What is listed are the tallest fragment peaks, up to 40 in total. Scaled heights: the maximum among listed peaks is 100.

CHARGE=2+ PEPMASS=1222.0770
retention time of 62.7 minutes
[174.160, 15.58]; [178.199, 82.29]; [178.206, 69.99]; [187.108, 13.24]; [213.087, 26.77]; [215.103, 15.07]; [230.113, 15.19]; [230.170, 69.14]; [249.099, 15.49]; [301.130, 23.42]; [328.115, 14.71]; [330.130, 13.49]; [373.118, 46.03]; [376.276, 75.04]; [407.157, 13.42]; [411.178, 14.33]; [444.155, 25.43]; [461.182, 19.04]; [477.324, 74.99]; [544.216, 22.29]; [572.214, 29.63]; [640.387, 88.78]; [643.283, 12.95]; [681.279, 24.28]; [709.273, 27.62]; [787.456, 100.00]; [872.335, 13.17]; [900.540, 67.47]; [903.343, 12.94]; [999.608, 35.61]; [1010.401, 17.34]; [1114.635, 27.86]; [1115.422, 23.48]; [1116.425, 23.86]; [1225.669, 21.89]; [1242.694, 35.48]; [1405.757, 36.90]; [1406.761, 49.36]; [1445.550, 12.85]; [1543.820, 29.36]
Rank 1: DVDPDC[Carbamidomethyl]AQHYQDVLFYTK[TMT6plex]
Confidence: high
Modified residues: carbamidomethylation on C6 and a TMT 6/10/11-plex tag on K18; Molecular formula: C106[13C]4H160N25[15N]O35S; Protein: Ras GTPase-activating-like protein IQGAP2 (Iqgap2, Q3UQ44); Position in protein: 485-502; Species: Mus musculus; Measured neutral mass: 2442.139 Da; Order taken from the database: D1-V2, P4-H9
Fragment ions:
m/z 376.276: y1
m/z 477.324: y2
m/z 640.387: y3
m/z 787.456: y4
m/z 900.540: y5
m/z 999.608: y6
m/z 1114.635: y7
m/z 1242.694: y8
m/z 1405.757: y9
m/z 215.103: b2
m/z 330.130: b3
m/z 1225.669: y8-NH3
m/z 187.108: a2
m/z 213.087: int(DP)
m/z 301.130: int(HY)
m/z 328.115: int(DPD)
m/z 373.118: int(PDC[Carbamidomethyl])
m/z 407.157: int(YQD)
m/z 444.155: int(PDC[Carbamidomethyl]A)
m/z 544.216: int(HYQD)
m/z 572.214: int(PDC[Carbamidomethyl]AQ)
m/z 709.273: int(PDC[Carbamidomethyl]AQH)
m/z 230.170: whole tag
m/z 1406.761: y9 isotope

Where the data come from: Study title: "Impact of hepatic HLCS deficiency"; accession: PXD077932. The sample was sourced from Mus musculus. Sample conditions: run type: fraction series; material: liver; genotype: Hlcs floxed; time: 24 h fasted; tmt mix: eGFP-injected control and iCre-injected Hlcs liver knockout; fraction: 18. Protease: trypsin. Instrument used: Orbitrap Fusion Lumos. Fragmentation used: HCD.